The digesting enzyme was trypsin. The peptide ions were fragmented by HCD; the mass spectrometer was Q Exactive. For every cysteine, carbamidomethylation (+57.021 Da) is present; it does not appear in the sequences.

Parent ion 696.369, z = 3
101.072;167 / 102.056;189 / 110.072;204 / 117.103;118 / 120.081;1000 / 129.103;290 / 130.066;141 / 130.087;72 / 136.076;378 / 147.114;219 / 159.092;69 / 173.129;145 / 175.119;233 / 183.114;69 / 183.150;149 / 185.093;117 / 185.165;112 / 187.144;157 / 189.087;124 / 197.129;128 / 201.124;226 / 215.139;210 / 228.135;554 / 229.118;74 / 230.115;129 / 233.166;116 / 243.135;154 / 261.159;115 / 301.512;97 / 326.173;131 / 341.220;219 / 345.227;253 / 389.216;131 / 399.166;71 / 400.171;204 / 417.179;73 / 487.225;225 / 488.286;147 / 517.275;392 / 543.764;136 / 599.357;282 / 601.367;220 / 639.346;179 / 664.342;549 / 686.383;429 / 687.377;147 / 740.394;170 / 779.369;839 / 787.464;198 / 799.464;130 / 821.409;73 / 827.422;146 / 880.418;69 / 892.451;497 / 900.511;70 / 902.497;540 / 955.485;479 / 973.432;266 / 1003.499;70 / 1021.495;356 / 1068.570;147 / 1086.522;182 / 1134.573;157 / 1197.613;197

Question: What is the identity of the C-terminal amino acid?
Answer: Lysine [K].

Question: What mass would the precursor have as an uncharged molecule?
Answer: That works out to 2086.085 Da: (m/z − 1.00728) × 3.

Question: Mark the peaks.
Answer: imm Q (101.072), imm F (120.081), y1-H2O (129.103), y1-NH3 (130.087), y1 (147.114), b2 (228.135), y4-NH3++ (243.135), int. PID (326.173), b3 (341.220), y3 (389.216), b4 (488.286), y5 (599.357), y6 (686.383), y7 (799.464), y8 (900.511)

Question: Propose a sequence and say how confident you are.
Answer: VQIFPIDSATDTISPLNQK
Confidence in the match: near certain

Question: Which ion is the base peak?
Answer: The m/z 120.081 peak is imm F, meaning the immonium ion of phenylalanine.

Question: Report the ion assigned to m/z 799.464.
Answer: The identity of the m/z 799.464 peak is y7: the last 7 residues (ISPLNQK), charge 1+.

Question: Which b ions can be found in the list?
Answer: b2, b3 and b4.